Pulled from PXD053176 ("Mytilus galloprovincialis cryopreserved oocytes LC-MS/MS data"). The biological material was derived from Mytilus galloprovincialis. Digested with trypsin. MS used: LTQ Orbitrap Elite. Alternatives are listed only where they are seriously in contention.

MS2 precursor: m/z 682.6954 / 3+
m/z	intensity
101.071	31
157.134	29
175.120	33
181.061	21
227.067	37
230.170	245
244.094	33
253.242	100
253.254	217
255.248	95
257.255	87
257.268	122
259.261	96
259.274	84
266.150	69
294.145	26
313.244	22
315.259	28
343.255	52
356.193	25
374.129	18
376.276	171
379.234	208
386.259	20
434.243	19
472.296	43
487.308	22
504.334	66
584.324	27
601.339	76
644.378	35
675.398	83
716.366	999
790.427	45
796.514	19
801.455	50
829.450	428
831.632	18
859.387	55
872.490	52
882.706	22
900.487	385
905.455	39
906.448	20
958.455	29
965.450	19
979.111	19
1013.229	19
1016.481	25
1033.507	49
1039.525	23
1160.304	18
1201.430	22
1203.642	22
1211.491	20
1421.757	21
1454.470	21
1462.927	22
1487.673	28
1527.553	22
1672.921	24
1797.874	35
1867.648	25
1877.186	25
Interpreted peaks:
716.366,b4
829.450,b5
900.487,b6
230.170,tag ion
376.276,y1
675.398,y4
601.339,b3
504.334,y2
872.490,a6
343.255,b1
801.455,a5
1033.507,y7
790.427,y5
472.296,b2
905.455,y6
244.094,internal QD
101.071,immonium Q
315.259,a1
1016.481,y7-NH3
487.308,y2-NH3
Hits:
1. (+229.16)-LEEDLAIQDDGNQK(+229.16), probability 0.99
Precursor error: -1.9 ppm | Explained intensity: 60% | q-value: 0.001 | Protein's organism: Mytilus galloprovincialis | Neutral mass: 2045.064 Da | Residues the ladder does not order: G11-N12